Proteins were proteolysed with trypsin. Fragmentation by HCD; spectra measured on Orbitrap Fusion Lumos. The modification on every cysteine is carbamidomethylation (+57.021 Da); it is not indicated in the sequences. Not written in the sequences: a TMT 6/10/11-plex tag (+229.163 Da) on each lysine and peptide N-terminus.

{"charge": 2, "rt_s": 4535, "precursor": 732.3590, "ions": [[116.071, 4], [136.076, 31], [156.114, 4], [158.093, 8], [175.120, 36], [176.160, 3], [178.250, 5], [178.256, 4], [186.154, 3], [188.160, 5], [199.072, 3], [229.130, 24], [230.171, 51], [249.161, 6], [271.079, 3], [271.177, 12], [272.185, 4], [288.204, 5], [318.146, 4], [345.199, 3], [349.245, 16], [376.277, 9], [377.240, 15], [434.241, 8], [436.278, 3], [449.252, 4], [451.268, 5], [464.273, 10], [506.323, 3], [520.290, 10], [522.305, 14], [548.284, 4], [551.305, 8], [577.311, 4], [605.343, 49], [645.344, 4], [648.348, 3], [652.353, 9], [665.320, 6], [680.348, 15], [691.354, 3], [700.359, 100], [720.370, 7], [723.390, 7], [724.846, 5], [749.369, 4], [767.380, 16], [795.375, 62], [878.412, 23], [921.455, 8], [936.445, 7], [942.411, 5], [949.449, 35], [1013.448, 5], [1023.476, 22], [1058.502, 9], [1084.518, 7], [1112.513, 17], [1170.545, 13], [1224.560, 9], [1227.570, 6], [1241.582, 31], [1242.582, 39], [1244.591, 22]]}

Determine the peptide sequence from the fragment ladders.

The uncharged mass of the precursor at m/z 732.3590 (2+) is 1462.703 Da.

y series from the C-terminal end, starting value H2O + H+ (19.018):
y1 175.120: +156.102 = R
y2 288.204: +113.084 = L/I
y3 451.268: +163.064 = Y
y4 522.305: +71.037 = A
From the final y ion to the full peptide (MH+): 941.41 = an unread stretch

b ions: N-terminus first, starting mass one proton (1.007):
b1 377.240: +376.233 = F with the terminal +229.16
b2 464.273: +87.033 = S
b3 551.305: +87.032 = S
b4 680.348: +129.043 = E
b5 795.375: +115.027 = D
b6 942.411: +147.036 = M(+15.99)
b7 1013.448: +71.037 = A
Spacing between the final b ion and MH+ minus water: 432.25 = an unread stretch

Peptide matched to the spectrum: FSSEDM(ox)AYLR, computed mass 1462.697 Da. These steps cannot tell L from I.

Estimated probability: 99%
Ions assigned: 136.076 = immonium Y, 158.093 = y1-NH3, 175.120 = y1, 230.171 = tag ion, 271.177 = y2-NH3, 288.204 = y2, 349.245 = a1, 377.240 = b1, 434.241 = y3-NH3, 436.278 = a2, 451.268 = y3, 464.273 = b2, 522.305 = y4, 551.305 = b3, 605.343 = y5-CH4SO, 652.353 = a4, 680.348 = b4, 700.359 = p-CH4SO 2+, 720.370 = y6-CH4SO, 767.380 = a5, 795.375 = b5, 878.412 = b6-CH4SO, 936.445 = y8-CH4SO, 942.411 = b6, 949.449 = b7-CH4SO, 1013.448 = b7, 1023.476 = y9-CH4SO, 1112.513 = b8-CH4SO